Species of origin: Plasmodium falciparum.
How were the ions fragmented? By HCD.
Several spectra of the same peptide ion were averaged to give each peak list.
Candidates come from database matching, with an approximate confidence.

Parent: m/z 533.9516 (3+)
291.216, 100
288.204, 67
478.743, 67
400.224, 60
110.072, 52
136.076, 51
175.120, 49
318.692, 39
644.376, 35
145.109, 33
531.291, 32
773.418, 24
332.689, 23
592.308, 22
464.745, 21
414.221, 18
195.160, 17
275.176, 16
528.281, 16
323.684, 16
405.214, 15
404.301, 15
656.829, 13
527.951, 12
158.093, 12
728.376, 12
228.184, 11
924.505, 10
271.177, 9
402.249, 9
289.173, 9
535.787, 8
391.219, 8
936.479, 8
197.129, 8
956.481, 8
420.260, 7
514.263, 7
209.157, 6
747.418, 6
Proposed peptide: [iTRAQ4plex]-K[iTRAQ4plex]C[Carbamidomethyl]SYELNEIR
Est. probability: 99%
PTMs: an iTRAQ 4-plex tag on the N-terminus, an iTRAQ 4-plex tag on K1 and carbamidomethylation on C2 | Elemental formula: C63[13C]6H114N18[15N]2O21S | Intensity explained: 64% | Order not shown by the fragments: none
Peak identities: immonium Y = 136.076, tag ion = 145.109, y1-NH3 = 158.093, y1 = 175.120, b1 2+ = 209.157, y2-NH3 = 271.177, y2 = 288.204, b2 2+ = 289.173, b3-H2O 2+ = 323.684, b3 2+ = 332.689, y3-NH3 = 400.224, b4-H2O 2+ = 405.214, b4 2+ = 414.221, b5 2+ = 478.743, y4-NH3 = 514.263, precursor-H2O 3+ = 527.951, precursor-NH3 3+ = 528.281, y4 = 531.291, b7 2+ = 592.308, y5 = 644.376, b8 2+ = 656.829, y6 = 773.418, y7 = 936.479, b5 = 956.481